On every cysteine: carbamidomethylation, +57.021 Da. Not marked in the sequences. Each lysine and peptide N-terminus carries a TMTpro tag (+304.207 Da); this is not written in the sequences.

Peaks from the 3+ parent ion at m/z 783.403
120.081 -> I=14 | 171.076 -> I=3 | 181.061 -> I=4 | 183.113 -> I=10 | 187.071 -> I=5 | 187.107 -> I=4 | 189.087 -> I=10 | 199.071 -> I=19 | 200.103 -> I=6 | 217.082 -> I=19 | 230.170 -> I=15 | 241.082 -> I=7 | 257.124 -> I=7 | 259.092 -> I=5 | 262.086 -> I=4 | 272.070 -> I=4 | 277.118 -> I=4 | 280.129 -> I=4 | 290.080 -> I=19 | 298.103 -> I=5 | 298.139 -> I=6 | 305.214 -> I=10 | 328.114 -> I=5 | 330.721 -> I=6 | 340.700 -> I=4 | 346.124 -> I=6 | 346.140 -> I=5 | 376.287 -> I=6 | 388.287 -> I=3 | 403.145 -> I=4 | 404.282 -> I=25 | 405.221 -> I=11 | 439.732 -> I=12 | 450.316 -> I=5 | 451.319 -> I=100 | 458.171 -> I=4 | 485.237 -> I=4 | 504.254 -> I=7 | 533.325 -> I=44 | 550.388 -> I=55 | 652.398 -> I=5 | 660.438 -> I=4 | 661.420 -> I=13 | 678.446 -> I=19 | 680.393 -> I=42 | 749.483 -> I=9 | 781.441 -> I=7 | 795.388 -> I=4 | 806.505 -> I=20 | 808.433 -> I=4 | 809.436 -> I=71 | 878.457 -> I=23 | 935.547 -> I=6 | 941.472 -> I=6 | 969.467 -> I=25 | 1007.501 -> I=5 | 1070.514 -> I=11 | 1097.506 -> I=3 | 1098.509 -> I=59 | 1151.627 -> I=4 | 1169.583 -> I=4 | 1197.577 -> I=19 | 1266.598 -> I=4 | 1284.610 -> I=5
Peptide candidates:
  VEFECEVSEEGAQVK - 99%
Elemental formula: C89[13C]14H164N20[15N]4O35S
Monoisotopic mass: 2347.1863 Da
Share of listed intensity explained: 83%
Bonds covered: 14 of 14
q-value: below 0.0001
Organism: Homo sapiens
Order not shown by the fragments: none
Peak labels: 120.081 F immonium | 187.071 int EG | 187.107 int VS | 189.087 int SE-CO | 199.071 int SE-H2O | 200.103 int AQ | 217.082 int SE | 241.082 int EE-H2O | 257.124 int GAQ | 259.092 int EE | 262.086 int EC-CO | 272.070 int EC-H2O | 277.118 int EF | 290.080 int EC | 305.214 cleaved tag | 328.114 int SEE-H2O | 346.124 int SEE | 376.287 a1 | 403.145 int SEEG | 404.282 b1 | 451.319 y1 | 533.325 b2 | 550.388 y2 | 652.398 a3 | 660.438 y3-H2O | 661.420 y3-NH3 | 678.446 y3 | 680.393 b3 | 749.483 y4 | 781.441 a4 | 806.505 y5 | 809.436 b4 | 935.547 y6 | 941.472 a5 | 969.467 b5 | 1070.514 a6 | 1098.509 b6 | 1151.627 y8 | 1169.583 a7 | 1197.577 b7 | 1266.598 b8-H2O | 1284.610 b8

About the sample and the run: The material is from Homo sapiens. Enzyme: trypsin. Peptides were fragmented with HCD and the spectra were recorded on Orbitrap Exploris 480.